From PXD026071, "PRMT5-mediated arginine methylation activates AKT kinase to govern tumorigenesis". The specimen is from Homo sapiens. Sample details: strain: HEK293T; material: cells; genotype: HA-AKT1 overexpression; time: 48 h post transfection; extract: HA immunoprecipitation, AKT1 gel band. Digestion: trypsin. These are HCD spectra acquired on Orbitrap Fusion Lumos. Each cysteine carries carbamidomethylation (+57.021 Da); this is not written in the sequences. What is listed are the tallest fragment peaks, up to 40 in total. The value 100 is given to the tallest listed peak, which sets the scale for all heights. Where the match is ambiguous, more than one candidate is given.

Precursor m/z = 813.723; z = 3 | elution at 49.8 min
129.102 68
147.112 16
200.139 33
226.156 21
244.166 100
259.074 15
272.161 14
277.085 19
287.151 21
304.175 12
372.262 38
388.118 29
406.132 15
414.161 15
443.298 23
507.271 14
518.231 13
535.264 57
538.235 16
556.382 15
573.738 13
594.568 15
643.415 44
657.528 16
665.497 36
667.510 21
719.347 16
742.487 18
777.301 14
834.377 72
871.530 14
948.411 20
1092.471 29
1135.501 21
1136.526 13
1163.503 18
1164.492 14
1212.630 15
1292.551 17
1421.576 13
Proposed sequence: FRSGSPSDNSGAEEM[Oxidation]EVSLAKPK (near certain)
Modified residues: oxidation on M15; Elemental formula: C101H163N29O39S; Monoisotopic mass: 2438.1384 Da; Matched intensity: 79%; Bonds covered: 18 of 22; Organism: Homo sapiens; Residues the ladder does not order: F1-R2, S3-S5, P6-S7
Peaks accounted for: {"y1": 147.112, "y2": 244.166, "y3": 372.262, "y4": 443.298, "y5": 556.382, "y6": 643.415, "y7": 742.487, "y8": 871.530, "b2": 304.175, "b5": 535.264, "b7": 719.347, "b8": 834.377, "b9": 948.411, "b10^2": 518.231, "b11": 1092.471, "b12": 1163.503, "b13": 1292.551, "b14": 1421.576, "y1-18": 129.102, "y2-18": 226.156, "b2-17": 287.151, "b11-17^2": 538.235, "b12-17^2": 573.738, "a5": 507.271, "AK internal": 200.139, "EM[Oxidation]-18 internal": 259.074, "SLA internal": 272.161, "EM[Oxidation] internal": 277.085, "PSDN internal": 414.161}